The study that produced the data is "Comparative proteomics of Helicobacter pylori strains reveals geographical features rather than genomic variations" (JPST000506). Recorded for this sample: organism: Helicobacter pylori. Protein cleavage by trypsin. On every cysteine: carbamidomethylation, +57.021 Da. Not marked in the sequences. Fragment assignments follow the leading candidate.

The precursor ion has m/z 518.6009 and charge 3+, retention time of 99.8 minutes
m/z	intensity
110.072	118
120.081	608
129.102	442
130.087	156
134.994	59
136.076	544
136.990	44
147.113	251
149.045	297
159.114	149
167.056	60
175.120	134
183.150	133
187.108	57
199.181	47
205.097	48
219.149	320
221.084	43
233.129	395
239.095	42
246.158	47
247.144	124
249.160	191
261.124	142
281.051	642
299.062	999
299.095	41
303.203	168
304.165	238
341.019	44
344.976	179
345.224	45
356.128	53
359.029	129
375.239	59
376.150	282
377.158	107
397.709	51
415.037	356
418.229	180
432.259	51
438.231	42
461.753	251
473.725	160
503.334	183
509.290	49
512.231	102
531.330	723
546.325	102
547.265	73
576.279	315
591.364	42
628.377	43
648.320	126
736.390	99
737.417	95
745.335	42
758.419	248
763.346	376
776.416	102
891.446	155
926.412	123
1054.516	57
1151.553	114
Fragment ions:
mz,ion
147.11,y1
303.20,y3
418.23,y4
547.27,y5
648.32,y6
763.35,y7
926.41,y8
512.23,y9^2
375.24,b3
432.26,b4
531.33,b5
628.38,b6
129.10,y1-H2O
130.09,y1-NH3
745.34,y7-H2O
503.33,a5
304.17,int. VFG
376.15,int. PYD
120.08,imm F
136.08,imm Y
Assignment: KVFGVPYDTEN(deam)GVK - 0.99
Formula: C71H108N16O23; Monoisotopic mass: 1552.7773 Da; Mass error: +2.3 ppm; Backbone bonds with an ion: 10 of 13